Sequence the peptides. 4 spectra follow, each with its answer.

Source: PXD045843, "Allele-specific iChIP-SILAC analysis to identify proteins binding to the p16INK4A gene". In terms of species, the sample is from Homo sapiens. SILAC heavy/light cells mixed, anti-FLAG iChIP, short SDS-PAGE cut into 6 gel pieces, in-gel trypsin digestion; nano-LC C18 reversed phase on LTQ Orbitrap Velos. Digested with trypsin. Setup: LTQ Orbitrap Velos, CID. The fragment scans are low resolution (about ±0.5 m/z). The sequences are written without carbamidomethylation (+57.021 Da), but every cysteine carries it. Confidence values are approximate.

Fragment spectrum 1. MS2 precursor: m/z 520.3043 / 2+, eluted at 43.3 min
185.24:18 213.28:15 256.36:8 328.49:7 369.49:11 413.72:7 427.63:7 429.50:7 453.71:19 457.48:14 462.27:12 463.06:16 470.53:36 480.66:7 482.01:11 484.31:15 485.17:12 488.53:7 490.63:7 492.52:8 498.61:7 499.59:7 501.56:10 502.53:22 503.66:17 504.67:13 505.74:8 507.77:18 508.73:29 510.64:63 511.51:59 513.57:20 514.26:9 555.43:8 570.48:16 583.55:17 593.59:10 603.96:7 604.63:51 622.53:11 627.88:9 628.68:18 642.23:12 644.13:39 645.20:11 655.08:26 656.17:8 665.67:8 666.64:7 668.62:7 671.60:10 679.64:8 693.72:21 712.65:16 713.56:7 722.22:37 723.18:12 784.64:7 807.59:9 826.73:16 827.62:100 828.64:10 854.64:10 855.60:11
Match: VLDELTLAR[Label:13C(6)15N(4)]
Probability: 99%
Formula: C39[13C]6H80N8[15N]4O15
Error: -0.8 ppm
Matched intensity: 28%
Stretches of unproven order: V1-L2
Fragment matches: 185.24 is y1; 213.28 is b2; 256.36 is y2; 369.49 is y3; 457.48 is b4; 470.53 is y4; 570.48 is b5; 583.55 is y5; 671.60 is b6; 712.65 is y6; 713.56 is y6+i; 784.64 is b7; 827.62 is y7; 828.64 is y7+i; 855.60 is b8

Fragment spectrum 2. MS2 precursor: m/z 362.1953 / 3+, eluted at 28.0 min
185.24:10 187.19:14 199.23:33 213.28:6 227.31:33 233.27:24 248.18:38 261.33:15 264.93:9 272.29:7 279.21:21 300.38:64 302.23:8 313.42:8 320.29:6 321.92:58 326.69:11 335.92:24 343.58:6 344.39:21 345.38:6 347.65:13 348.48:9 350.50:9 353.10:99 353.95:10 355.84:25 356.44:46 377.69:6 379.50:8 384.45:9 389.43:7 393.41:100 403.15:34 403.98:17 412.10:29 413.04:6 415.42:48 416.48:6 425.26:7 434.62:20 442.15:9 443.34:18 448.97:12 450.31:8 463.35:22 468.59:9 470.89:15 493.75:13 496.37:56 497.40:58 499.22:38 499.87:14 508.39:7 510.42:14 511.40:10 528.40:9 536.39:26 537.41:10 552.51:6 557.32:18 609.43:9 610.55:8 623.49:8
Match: SGK[Label:13C(6)]YDLDFK[Label:13C(6)]
Probability: 99%
Formula: C37[13C]12H73N11O16
Error: +0.1 ppm
Matched intensity: 31%
Stretches of unproven order: K3-D5, F8-K9
Fragment matches: 261.33 is b3-H2O; 264.93 is y4²⁺; 279.21 is b3 or b5²⁺; 300.38 is y2; 335.92 is b6²⁺; 356.44 is parent-H2O³⁺; 393.41 is b7²⁺; 415.42 is y3; 416.48 is y3+i; 470.89 is y7²⁺; 499.22 is y8²⁺; 528.40 is y4; 557.32 is b5

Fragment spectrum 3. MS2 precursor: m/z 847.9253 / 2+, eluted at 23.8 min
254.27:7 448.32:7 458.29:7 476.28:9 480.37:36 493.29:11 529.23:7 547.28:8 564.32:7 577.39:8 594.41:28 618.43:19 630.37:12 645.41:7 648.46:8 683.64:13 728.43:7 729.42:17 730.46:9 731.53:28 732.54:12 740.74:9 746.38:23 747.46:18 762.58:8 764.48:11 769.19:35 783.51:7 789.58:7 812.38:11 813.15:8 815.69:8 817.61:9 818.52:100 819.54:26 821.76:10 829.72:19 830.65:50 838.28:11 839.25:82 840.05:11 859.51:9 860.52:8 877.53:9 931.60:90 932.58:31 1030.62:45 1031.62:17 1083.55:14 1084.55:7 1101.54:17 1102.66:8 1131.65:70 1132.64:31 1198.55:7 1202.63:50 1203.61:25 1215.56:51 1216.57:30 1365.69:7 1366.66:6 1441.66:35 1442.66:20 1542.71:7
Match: ASGNYATVISHNPETK[Label:13C(6)]
Probability: 99%
Formula: C66[13C]6H113N21O26
Error: -0.4 ppm
Matched intensity: 79%
Stretches of unproven order: P13-E14
Fragment matches: 254.27 is y2; 476.28 is b5-NH3; 480.37 is y4; 493.29 is b5; 547.28 is b6-NH3; 564.32 is b6; 577.39 is y5-NH3; 594.41 is y5; 648.46 is b7-NH3; 683.64 is y12²⁺; 731.53 is y6; 732.54 is y6+i; 740.74 is y13²⁺; 746.38 is b8-H2O; 764.48 is b8; 769.19 is y14²⁺; 812.38 is y15²⁺; 818.52 is y7; 819.54 is y7+i; 839.25 is parent-H2O²⁺; 859.51 is b9-H2O; 877.53 is b9; 931.60 is y8; 932.58 is y8+i; 1030.62 is y9; 1031.62 is y9+i; 1083.55 is b11-H2O; 1101.54 is b11; 1102.66 is b11+i; 1131.65 is y10; 1132.64 is y10+i; 1198.55 is b12-NH3; 1202.63 is y11; 1203.61 is y11+i; 1215.56 is b12; 1216.57 is b12+i; 1365.69 is y12; 1366.66 is y12+i; 1441.66 is b14; 1442.66 is b14+i; 1542.71 is b15

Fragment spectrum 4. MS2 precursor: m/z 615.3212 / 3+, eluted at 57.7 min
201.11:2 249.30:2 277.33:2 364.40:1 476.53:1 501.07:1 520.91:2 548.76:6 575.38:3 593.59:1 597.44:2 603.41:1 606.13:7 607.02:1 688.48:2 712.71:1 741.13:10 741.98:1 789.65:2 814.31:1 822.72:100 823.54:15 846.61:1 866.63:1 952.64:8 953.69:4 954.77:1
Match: SIYGEK[Label:13C(6)]FEDENFILK[Label:13C(6)]
Probability: 85%
Formula: C73[13C]12H126N18O27
Error: -1.3 ppm
Matched intensity: 65%
Stretches of unproven order: S1-I2, G4-K15
Fragment matches: 249.30 is y2-NH3; 548.76 is y13³⁺; 741.13 is y12²⁺; 822.72 is y13²⁺